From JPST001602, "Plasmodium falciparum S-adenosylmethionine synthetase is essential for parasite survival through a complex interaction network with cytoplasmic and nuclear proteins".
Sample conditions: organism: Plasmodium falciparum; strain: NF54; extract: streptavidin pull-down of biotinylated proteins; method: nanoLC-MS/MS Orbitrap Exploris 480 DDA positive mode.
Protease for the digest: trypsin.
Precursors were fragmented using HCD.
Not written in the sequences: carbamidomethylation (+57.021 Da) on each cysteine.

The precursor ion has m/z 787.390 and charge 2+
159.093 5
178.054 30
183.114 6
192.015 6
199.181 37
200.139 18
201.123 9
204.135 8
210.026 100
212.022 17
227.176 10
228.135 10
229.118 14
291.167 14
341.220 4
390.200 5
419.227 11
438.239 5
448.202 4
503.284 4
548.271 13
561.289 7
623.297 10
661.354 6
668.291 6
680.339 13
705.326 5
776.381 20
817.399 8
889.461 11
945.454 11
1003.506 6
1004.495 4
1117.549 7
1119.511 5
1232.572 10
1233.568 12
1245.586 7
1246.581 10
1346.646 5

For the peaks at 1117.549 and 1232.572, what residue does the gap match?
The interval measures 115.023 and matches aspartate (D), residue mass 115.027.

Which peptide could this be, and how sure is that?
1. LDIDNNIDIEGTNK (confidence 0.99)

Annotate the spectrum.
201.123 = a2, 229.118 = b2, 419.227 = y4, 548.271 = y5, 661.354 = y6, 668.291 = b6-NH3, 776.381 = y7, 889.461 = y8, 1003.506 = y9, 1117.549 = y10, 1232.572 = y11, 1233.568 = y11 iso1

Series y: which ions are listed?
y4, y5, y6, y7, y8, y9, y10 and y11.

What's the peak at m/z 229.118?
Identity of m/z 229.118: b2 - the first 2 residues (LD), charge 1+.

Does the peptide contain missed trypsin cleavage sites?
None present.